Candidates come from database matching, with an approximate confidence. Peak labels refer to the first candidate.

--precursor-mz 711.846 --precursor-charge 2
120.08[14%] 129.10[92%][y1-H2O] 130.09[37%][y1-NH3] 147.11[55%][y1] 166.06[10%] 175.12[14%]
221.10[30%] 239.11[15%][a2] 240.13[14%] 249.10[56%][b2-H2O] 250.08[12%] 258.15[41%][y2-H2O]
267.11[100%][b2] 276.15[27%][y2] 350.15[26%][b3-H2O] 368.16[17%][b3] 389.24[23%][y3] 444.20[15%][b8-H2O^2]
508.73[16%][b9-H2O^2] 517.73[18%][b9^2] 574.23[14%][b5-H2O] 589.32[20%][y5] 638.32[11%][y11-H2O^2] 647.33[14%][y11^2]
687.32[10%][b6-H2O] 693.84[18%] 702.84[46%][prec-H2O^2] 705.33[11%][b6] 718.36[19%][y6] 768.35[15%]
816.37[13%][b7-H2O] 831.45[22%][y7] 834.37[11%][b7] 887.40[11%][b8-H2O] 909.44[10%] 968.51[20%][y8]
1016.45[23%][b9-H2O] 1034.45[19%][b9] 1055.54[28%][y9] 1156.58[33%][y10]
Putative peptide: EHTSHLEAELEK (confident)
Mods: none; Bond coverage: 10 of 11; From protein: Ribosome-binding protein 1 (RRBP1, Q9P2E9); Protein positions: 1196-1207; Taxon: Homo sapiens; Order taken from the database: A8-E9

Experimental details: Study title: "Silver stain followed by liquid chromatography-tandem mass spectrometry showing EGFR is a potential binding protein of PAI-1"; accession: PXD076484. The sample derives from Homo sapiens. Sample details: strain: Panc-1; material: pancreatic ductal adenocarcinoma cells; treatment: pull-down with bait Flag-PAI-1; extract: anti-Flag immunoprecipitate. The peptides result from digestion with trypsin. Acquired on Q Exactive Plus with HCD.